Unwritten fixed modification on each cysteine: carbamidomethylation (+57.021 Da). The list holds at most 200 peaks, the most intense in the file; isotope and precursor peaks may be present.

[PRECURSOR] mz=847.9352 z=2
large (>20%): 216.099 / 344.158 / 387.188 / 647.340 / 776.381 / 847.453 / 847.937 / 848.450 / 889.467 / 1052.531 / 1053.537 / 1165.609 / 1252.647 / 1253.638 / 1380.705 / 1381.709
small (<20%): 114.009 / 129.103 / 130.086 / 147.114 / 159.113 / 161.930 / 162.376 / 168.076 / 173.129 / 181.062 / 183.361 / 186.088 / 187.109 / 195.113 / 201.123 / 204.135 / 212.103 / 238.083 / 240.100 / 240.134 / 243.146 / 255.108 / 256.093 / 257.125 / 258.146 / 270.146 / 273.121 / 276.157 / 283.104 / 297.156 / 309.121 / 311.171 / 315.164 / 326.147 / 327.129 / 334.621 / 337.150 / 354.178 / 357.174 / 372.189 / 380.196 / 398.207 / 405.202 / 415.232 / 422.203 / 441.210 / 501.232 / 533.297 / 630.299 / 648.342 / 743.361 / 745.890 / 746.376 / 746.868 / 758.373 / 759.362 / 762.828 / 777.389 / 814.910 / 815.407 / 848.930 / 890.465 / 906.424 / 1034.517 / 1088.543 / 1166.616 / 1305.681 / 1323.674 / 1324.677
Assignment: VSQGASIYIENKEEK - confident, 99%
Chemical formula: C73H119N19O27 | Calculated mass: 1693.8523 Da | Intensity explained: 70% | Source protein: 26S proteasome non-ATPase regulatory subunit 10 (PSMD10, O75832) | Residues: 192-206 | Measured neutral mass: 1693.856 Da | Order taken from the database: V1-S2
Identified fragments: 129.10: y1-H2O; 130.09: y1-NH3; 147.11: y1; 159.11: a2; 173.13: internal-SI-CO; 186.09: internal-QG; 187.11: b2; 201.12: internal-SI; 216.10: internal-SQ; 243.15: internal-NK; 255.11: internal-SQG-H2O; 257.13: internal-QGA; 258.15: y2-H2O; 273.12: internal-SQG; 276.16: y2; 297.16: b3-H2O; 315.16: b3; 344.16: internal-SQGA; 354.18: b4-H2O; 372.19: b4; 387.19: y3-H2O; 405.20: y3; 501.23: internal-ENKE; 533.30: y4; 647.34: y5; 648.34: y5 isotope; 745.89: y13-H2O++; 746.38: y13-NH3++; 758.37: y6-H2O; 759.36: y6-NH3; 776.38: y6; 777.39: y6 isotope; 847.94: precursor++; 889.47: y7; 890.47: y7 isotope; 1034.52: y8-H2O; 1052.53: y8; 1053.54: y8 isotope; 1165.61: y9; 1166.62: y9 isotope; 1252.65: y10; 1305.68: y11-H2O; 1323.67: y11; 1324.68: y11 isotope; 1380.71: y12; 1381.71: y12 isotope

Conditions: The sample was prepared from Homo sapiens. Frag. method: HCD.